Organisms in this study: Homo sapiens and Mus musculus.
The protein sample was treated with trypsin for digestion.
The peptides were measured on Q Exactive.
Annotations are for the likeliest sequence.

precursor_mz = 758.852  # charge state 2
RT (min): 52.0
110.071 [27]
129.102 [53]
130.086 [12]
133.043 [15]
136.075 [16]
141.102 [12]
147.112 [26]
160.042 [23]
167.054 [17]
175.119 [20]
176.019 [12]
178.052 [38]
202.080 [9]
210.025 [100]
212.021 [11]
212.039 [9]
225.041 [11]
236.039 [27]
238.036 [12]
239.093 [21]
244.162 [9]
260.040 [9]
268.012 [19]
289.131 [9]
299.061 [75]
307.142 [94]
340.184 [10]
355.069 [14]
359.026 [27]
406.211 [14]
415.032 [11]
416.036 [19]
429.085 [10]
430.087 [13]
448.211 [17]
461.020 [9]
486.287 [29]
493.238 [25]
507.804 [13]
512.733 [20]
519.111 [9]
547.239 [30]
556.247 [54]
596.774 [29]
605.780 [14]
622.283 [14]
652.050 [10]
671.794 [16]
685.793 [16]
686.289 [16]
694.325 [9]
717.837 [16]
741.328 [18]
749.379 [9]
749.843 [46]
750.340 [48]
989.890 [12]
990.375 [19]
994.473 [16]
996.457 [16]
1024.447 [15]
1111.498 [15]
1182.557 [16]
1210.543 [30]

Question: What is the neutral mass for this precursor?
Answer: The expression (m/z − 1.00728) × 2 evaluates to 1515.689 Da.

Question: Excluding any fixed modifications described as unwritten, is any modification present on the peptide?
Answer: Yes. To report: carbamidomethylation on C11.

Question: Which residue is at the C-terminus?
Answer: It is lysine (K).

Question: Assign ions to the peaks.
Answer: {"y1 +K": 147.112, "y2 +C(+57.02)": 307.142, "y3 +V": 406.211, "y4 +S": 493.238, "y5 +E": 622.283, "b2 +SN": 202.080, "b7(2+)": 448.211, "b8 +E": 1024.447, "b8(2+)": 512.733, "b9 +S": 1111.498, "b9(2+)": 556.247, "b10 +V": 1210.543, "b10(2+)": 605.780, "b11(2+) +C(+57.02)": 685.793, "y1-18": 129.102, "y1-17": 130.086, "y2-18": 289.131, "b6-17": 741.328, "b9-18(2+)": 547.239, "b10-18(2+)": 596.774, "a8": 996.457, "a10": 1182.557, "parent-18(2+)": 749.843, "parent-17(2+)": 750.340, "immonium H": 110.071, "immonium C(cam)": 133.043, "b11(2+)+i": 686.289}

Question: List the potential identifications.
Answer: SNVRWDHESVC(+57.02)K (firm, 99%)

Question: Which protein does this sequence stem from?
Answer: Luc7-like protein 3 (LUC7L3, O95232, Homo sapiens), residues 25 to 36; the same sequence is also encoded elsewhere (other genes: 1).